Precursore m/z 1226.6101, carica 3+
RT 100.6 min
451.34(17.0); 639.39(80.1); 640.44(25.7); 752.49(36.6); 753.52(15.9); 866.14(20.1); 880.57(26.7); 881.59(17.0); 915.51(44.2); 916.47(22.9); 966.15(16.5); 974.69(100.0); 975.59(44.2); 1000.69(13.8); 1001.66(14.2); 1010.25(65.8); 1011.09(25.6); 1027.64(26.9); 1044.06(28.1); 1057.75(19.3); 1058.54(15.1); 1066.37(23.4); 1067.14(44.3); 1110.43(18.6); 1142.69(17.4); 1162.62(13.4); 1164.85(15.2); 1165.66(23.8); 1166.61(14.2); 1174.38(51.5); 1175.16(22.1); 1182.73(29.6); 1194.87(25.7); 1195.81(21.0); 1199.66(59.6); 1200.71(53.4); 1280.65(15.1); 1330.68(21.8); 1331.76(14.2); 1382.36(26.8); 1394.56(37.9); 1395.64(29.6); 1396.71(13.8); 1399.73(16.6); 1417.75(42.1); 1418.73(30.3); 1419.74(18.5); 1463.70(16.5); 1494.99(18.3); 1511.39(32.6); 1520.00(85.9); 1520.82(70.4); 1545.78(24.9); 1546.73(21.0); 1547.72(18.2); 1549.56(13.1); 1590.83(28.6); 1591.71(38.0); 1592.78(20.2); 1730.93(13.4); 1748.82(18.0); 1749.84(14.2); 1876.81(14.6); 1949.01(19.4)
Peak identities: 451.34 = y1 +K(tmtpro) | 639.39 = y3 +GM | 752.49 = y4 +I | 880.57 = y5 +Q | 1027.64 = y6 +F | 1199.66 = y8 +N(deam)G | 1417.75 = y10 +AM(ox) | 1545.78 = y11 +Q | 1000.69 = y16^2 | 1044.06 = y17^2 +S | 915.51 = b5 | 1165.66 = b7 +SY | 1280.65 = b8 +D | 1394.56 = b9 +N | 1590.83 = b11 +PV | 1748.82 = b13 +SA | 1876.81 = b14 +Q | 974.69 = b15^2 +A | 1010.25 = b16^2 +A | 1520.00 = b25^2 | 1182.73 = y8-NH3 | 1730.93 = b13-H2O | 1057.75 = b17-H2O^2 | 640.44 = y3 isotope | 753.52 = y4 isotope | 881.59 = y5 isotope | 916.47 = b5 isotope | 1166.61 = b7 isotope | 1200.71 = y8 isotope | 1395.64 = b9 isotope | 1418.73 = y10 isotope | 1546.73 = y11 isotope | 1749.84 = b13 isotope
Proposed peptide: (tmtpro)-C(cam)FGFVSYDNPVSAQAAIQAM(ox)N(deam)GFQIGMK(tmtpro) selected as M+1
Match confidence: 90%
PTMs: a TMTpro tag on the N-terminus, carbamidomethylation on C1, oxidation on M20, deamidation on N21 and a TMTpro tag on K28
Calculated monoisotopic mass: 3675.8021 Da
Intensity explained: 59%
Bond coverage: 18 of 27
Protein match: CUGBP Elav-like family member 2 (CELF2, O95319)
Organism: Homo sapiens
Neutral mass: 3676.808 Da (M+1 peak)
Residues the ladder does not order: C1-V5, S6-Y7, P10-V11, A19-M20, N21-G22, G26-M27

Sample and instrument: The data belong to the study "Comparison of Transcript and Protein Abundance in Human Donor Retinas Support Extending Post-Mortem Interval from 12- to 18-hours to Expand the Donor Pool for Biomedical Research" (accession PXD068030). This sample is of Homo sapiens origin. Recorded for this sample: material: retina (macular punch inferior to fovea); mixed in multiplex: post-mortem interval 12 h and 18 h, 7 donors; fraction: high pH fraction 32% acetonitrile. Proteolysis was carried out with trypsin. Instrument = Orbitrap Eclipse; fragmentation = CID. Expect fragment mass errors of up to 0.5 m/z.